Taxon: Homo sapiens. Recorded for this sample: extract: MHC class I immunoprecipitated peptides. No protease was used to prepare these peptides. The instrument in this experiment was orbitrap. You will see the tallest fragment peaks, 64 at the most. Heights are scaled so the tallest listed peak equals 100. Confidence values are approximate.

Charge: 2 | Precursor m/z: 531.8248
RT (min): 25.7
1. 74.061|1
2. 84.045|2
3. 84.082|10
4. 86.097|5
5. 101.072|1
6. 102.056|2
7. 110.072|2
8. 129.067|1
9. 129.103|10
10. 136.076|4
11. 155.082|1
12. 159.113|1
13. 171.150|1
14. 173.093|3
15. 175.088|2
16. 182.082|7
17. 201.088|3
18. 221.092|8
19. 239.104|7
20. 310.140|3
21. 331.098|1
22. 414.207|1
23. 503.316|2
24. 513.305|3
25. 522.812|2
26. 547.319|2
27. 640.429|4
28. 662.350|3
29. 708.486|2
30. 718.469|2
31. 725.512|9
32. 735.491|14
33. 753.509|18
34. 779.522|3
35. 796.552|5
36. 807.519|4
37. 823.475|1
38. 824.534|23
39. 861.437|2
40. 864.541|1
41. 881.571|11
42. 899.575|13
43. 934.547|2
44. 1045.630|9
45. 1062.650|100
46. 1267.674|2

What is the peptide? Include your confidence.
1. KLRNKIAGY [99%]

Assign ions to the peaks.
84.082: immonium K-NH3, 86.097: immonium L/I, 136.076: immonium Y, 182.082: y1+, 221.092: y2-H2O+, 239.104: y2+, 310.140: y3+, 522.812: prec-H2O++, 640.429: b5+, 725.512: a6+, 735.491: b6-H2O+, 753.509: b6+, 807.519: b7-NH3+, 864.541: b8-NH3+, 881.571: b8+, 934.547: y8+, 1062.650: prec+

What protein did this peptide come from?
Small ribosomal subunit protein eS17 (RPS17, P08708), residues 45 to 53.

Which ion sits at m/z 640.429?
You are looking at b5+ at m/z 640.429, which corresponds to the first 5 residues (KLRNK), charge 1+.

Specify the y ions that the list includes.
y1, y2, y3 and y8.